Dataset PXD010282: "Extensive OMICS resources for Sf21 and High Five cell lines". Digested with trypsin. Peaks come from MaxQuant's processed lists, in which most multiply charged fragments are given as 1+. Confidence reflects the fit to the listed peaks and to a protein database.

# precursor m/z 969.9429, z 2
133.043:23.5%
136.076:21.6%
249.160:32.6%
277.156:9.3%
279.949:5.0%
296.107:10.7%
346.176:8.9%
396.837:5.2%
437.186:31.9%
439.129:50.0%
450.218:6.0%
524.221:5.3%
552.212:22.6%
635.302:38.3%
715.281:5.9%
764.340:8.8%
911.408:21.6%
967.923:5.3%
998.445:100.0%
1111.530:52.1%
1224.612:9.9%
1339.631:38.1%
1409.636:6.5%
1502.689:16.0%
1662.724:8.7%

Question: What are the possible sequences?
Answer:
1. YLC[+57.0215]YDIISFEGQDTSK (prob. 0.99)

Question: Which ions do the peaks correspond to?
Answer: 450.218 y4+, 635.302 y6+, 764.340 y7+, 911.408 y8+, 998.445 y9+, 1111.530 y10+, 1224.612 y11+, 1339.631 y12+, 1502.689 y13+, 1662.724 y14+, 277.156 b2+, 437.186 b3+, 715.281 b5+, 249.160 a2+, 439.129 internal-C[+57.0215]YD, 552.212 internal-LC[+57.0215]YD, 133.043 imm. C(cam), 136.076 imm. Y

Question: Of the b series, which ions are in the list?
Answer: b2, b3 and b5.

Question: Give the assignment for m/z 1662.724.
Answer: What appears at m/z 1662.724 is y14+, namely the last 14 residues (CYDIISFEGQDTSK), charge 1+.

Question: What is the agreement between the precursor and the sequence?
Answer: The mass error is -0.2 ppm, as the calculated m/z is 969.9431.